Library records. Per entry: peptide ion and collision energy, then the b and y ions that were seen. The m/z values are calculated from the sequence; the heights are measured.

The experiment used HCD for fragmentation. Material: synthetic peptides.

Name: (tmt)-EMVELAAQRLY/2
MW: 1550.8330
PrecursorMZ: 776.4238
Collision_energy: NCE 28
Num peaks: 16
295.17 8 y2
359.21 27 b1
490.25 25 b2
589.32 28 b3
629.34 100 b9^2+
650.36 15 y5
685.89 70 b10^2+
718.36 33 b4
721.40 12 y6
831.45 20 b5
834.48 22 y7
902.49 11 b6
963.53 21 y8
973.52 11 b7
1062.59 11 y9
1193.63 23 y10

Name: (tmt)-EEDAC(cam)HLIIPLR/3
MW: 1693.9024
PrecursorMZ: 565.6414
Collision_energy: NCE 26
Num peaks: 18
175.12 10 y1
385.26 17 y3
431.29 29 y7^2+
486.21 100 b6^2+
498.34 29 y4
511.30 5 y8^2+
542.75 88 b7^2+
546.82 35 y9^2+
599.29 42 b8^2+
603.28 25 b3
611.42 86 y5
655.83 14 b9^2+
674.32 12 b4
724.51 41 y6
760.90 3 b11^2+
834.35 41 b5
861.57 9 y7
971.41 2 b6

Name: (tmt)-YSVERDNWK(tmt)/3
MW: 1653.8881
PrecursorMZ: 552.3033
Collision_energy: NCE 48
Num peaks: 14
376.28 100 y1
393.23 62 b1
432.74 5 b5^2+
474.27 5 y5^2+
480.27 100 b2
490.26 10 b6^2+
538.79 1 y6^2+
547.28 4 b7^2+
562.36 22 y2
579.33 35 b3
631.84 3 y8^2+
676.40 12 y3
708.38 20 b4
791.42 8 y4

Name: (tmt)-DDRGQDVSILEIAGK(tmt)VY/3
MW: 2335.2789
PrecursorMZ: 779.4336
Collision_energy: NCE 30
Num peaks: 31
182.08 2 y1
281.15 1 y2
308.67 4 b3^2+
345.20 5 b1
458.72 48 b6^2+
460.22 4 b2
508.25 8 b7^2+
551.77 21 b8^2+
608.31 33 b9^2+
638.41 7 y3
664.85 46 b10^2+
695.43 49 y4
729.38 100 b11^2+
766.47 53 y5
785.92 53 b12^2+
821.44 42 b13^2+
849.95 4 b14^2+
879.55 19 y6
916.43 4 b6
939.04 4 y15^2+
996.55 7 y16^2+
1008.59 18 y7
1015.50 2 b7
1102.53 2 b8
1121.68 9 y8
1215.62 4 b9
1234.76 2 y9
1321.79 2 y10
1328.70 2 b10
1420.86 6 y11
1457.74 3 b11

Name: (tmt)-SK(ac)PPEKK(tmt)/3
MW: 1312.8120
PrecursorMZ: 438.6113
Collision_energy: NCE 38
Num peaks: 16
244.16 15 b2^2+
252.69 5 y2^2+
292.68 6 b3^2+
317.20 6 b1
341.21 2 b4^2+
365.74 7 y4^2+
376.28 75 y1
414.26 18 y5^2+
487.31 100 b2
499.32 3 y6^2+
504.37 37 y2
584.36 8 b3
633.41 14 y3
730.47 21 y4
810.46 4 b5
827.52 9 y5

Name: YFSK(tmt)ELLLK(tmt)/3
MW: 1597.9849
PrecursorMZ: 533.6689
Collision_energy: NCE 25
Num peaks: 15
311.14 15 b2
376.28 59 y1
378.22 3 b4^2+
442.74 16 b5^2+
489.36 100 y2
499.28 27 b6^2+
555.82 15 b7^2+
601.42 12 y6^2+
602.44 93 y3
644.93 50 y7^2+
715.53 13 y4
755.43 4 b4
844.57 9 y5
884.47 9 b5
997.56 7 b6

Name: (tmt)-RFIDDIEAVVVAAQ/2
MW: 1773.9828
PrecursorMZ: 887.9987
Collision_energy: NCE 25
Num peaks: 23
147.08 15 y1
218.11 16 y2
289.15 9 y3
388.22 8 y4
487.29 6 y5
559.81 5 b7^2+
595.32 11 b8^2+
644.86 52 b9^2+
646.42 1 b3
694.39 98 b10^2+
743.93 95 b11^2+
761.45 6 b4
779.45 100 b12^2+
814.96 55 b13^2+
876.48 9 b5
989.56 2 b6
1118.60 3 b7
1189.64 3 b8
1288.71 11 b9
1387.78 10 b10
1486.85 9 b11
1557.88 7 b12
1628.92 4 b13

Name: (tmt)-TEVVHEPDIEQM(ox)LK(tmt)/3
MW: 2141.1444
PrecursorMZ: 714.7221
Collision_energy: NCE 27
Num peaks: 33
318.70 3 y3^2+
376.28 37 y1
382.73 5 y4^2+
398.23 62 b5^2+
447.25 1 y5^2+
460.26 5 b2
462.75 100 b6^2+
489.36 32 y2
503.79 3 y6^2+
511.28 9 b7^2+
559.33 11 b3
568.79 58 b8^2+
609.83 68 y8^2+
625.33 33 b9^2+
636.40 24 y3
658.40 46 b4
674.35 7 y9^2+
689.86 50 b10^2+
742.88 5 y10^2+
753.89 30 b11^2+
764.45 22 y4
795.46 26 b5
827.40 17 b12^2+
883.95 5 b13^2+
893.50 21 y5
924.50 45 b6
1006.58 7 y6
1121.61 1 y7
1136.58 1 b8
1218.66 20 y8
1249.66 1 b9
1347.70 1 y9
1378.71 1 b10